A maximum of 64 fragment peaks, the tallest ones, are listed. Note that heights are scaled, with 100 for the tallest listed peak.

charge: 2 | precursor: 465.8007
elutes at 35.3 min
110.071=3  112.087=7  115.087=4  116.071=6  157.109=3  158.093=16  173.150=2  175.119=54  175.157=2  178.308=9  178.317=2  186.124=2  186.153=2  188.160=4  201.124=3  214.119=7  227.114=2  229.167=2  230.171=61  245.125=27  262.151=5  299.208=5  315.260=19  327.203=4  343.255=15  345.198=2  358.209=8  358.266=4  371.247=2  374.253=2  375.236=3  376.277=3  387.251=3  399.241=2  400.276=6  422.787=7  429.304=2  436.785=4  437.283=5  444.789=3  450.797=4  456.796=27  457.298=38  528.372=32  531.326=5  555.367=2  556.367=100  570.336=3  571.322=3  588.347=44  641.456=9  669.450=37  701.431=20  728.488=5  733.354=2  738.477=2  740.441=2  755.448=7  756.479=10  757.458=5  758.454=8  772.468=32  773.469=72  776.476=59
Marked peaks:
175.12  y1
262.15  y2
375.24  y3
531.33  y5
588.35  y6
343.26  b1
400.28  b2
457.30  b3
556.37  b4
669.45  b5
756.48  b6
157.11  y1-H2O
158.09  y1-NH3
245.13  y2-NH3
358.21  y3-NH3
570.34  y6-H2O
571.32  y6-NH3
738.48  b6-H2O
315.26  a1
429.30  a3
528.37  a4
641.46  a5
728.49  a6
456.80  parent-H2O^2+
201.12  int(IS)
214.12  int(GGV)
327.20  int(GGVI)
112.09  Imm-R-NH3
230.17  tag ion
Likeliest peptide: [TMT6plex]-IGGVISR, probability 0.50 / [TMT6plex]-LGGVLSR, probability 0.50
The I/L forms fit the peaks equally well.

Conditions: Species: Arabidopsis thaliana. Sample details: strain: Col-4; material: seedlings; genotype: wild type; medium: half-strength Murashige and Skoog, 1% sucrose, agar; fraction: 5. The protease used was trypsin. The measurements used Orbitrap Fusion Lumos as the mass spectrometer and HCD for fragmentation.